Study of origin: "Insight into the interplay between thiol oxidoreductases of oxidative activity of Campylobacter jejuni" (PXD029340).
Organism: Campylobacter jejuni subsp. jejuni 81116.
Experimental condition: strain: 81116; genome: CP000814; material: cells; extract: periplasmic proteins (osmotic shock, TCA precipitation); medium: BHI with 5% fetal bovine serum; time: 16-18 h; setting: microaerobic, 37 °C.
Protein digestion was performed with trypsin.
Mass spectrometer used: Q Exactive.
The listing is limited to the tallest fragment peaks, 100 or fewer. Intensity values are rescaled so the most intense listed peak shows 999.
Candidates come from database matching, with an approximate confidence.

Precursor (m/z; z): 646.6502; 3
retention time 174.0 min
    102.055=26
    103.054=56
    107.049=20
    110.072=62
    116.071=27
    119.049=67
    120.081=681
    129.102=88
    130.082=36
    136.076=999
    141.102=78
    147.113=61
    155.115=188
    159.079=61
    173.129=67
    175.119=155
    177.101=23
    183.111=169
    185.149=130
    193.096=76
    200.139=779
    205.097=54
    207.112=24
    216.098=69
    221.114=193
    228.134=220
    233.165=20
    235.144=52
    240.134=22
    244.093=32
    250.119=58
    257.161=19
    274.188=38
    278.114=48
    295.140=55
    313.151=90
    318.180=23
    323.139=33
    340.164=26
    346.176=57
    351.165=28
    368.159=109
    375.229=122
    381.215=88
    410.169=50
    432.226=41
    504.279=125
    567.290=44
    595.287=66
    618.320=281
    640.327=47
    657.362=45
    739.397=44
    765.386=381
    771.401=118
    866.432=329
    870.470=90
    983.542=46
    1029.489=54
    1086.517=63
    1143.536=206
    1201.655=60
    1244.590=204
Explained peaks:
immonium E: 102.055
immonium F: 120.081
immonium Y: 136.076
y1+: 175.119
int FG-CO: 177.101
a2+: 200.139
int FG: 205.097
int TGG: 216.098
b2+: 228.134
int NE: 244.093
y2-NH3+: 257.161
y2+: 274.188
int GGY: 278.114
int IFG: 318.180
int FGY: 368.159
y3+: 375.229
b4+: 432.226
y4+: 504.279
a5+: 567.290
b5+: 595.287
y5+: 618.320
y6+: 765.386
y7+: 866.432
y8+: 1029.489
y9+: 1086.517
y10+: 1143.536
y11+: 1244.590
Top hit: NIFGYVTGGYTFNETVR (prob. 99%)
PTMs: none
Mass error: -1.6 ppm
Intensity explained: 68%
Bond coverage: 14 of 16
From protein: Major outer membrane protein (porA, P80672)
Protein positions: 336-352
Organism: Campylobacter jejuni